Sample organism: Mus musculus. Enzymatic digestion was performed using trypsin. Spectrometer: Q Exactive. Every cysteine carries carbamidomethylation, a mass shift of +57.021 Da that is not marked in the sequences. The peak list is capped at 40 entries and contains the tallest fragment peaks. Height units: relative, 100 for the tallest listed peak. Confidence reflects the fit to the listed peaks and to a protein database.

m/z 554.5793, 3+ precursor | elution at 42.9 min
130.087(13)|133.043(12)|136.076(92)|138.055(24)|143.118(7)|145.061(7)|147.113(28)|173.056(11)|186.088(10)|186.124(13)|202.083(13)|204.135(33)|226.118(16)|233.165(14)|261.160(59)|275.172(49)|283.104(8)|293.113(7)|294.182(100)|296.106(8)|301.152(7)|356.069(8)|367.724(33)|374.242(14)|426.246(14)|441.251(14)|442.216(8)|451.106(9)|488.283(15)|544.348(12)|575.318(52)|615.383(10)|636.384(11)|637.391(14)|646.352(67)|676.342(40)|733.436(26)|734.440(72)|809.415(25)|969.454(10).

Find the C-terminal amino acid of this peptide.
Lysine, symbol K.

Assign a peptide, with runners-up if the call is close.
GDAGQYTCYASNVAGK
Match confidence: 99%

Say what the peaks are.
130.087 y1-NH3+, 133.043 imm(C(cam)), 136.076 imm(Y), 145.061 a2+, 147.113 y1+, 173.056 b2+, 186.088 int GQ, 186.124 y2-H2O+, 202.083 int SN, 204.135 y2+, 275.172 y3+, 283.104 b4-H2O+, 301.152 int SNV, 374.242 y4+, 488.283 y5+, 575.318 y6+, 646.352 y7+, 809.415 y8+, 969.454 y9+

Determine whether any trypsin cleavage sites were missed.
It has none.

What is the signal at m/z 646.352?
m/z 646.352: y7+, the last 7 residues (ASNVAGK), charge 1+.

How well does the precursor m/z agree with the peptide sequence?
Expected m/z 554.5790; deviation +0.6 ppm.

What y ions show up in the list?
y1, y2, y3, y4, y5, y6, y7, y8 and y9.